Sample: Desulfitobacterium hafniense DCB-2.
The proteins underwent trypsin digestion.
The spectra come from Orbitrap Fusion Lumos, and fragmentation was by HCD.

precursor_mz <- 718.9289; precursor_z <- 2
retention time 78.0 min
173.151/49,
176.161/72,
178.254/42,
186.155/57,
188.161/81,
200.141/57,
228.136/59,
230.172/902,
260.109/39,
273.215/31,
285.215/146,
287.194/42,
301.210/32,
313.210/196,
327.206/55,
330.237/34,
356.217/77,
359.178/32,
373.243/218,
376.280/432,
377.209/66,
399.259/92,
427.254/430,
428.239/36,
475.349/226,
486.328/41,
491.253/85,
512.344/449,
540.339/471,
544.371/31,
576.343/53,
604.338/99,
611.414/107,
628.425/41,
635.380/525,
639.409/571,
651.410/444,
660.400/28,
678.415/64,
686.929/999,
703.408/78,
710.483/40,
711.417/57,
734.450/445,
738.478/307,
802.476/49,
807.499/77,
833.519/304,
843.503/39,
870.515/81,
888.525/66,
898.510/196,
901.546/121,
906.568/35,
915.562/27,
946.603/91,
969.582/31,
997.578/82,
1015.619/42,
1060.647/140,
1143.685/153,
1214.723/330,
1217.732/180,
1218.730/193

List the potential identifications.
[TMT6plex]-M[Oxidation]NIVVC[Carbamidomethyl]VK[TMT6plex] [99%]

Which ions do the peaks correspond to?
230.172 tag ion | 327.206 internal NIV | 359.178 internal VVC[Carbamidomethyl] | 376.280 y1+ | 377.209 b1+ | 427.254 b2-CH4SO+ | 475.349 y2+ | 491.253 b2+ | 540.339 b3-CH4SO+ | 576.343 a3+ | 604.338 b3+ | 635.380 y3+ | 639.409 b4-CH4SO+ | 686.929 p-CH4SO++ | 703.408 b4+ | 734.450 y4+ | 738.478 b5-CH4SO+ | 802.476 b5+ | 833.519 y5+ | 898.510 b6-CH4SO+ | 946.603 y6+ | 997.578 b7-CH4SO+ | 1060.647 y7+

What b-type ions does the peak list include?
b1, b2, b3, b4 and b5.

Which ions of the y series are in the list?
y1, y2, y3, y4, y5, y6 and y7.

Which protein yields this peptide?
Electron transfer flavoprotein subunit beta (Dhaf_3648, B8FQX8), residues 1 to 8; number of other genes with the same peptide: 1.

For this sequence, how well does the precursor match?
Referenced to the computed m/z of 718.9221, the error is +9.4 ppm.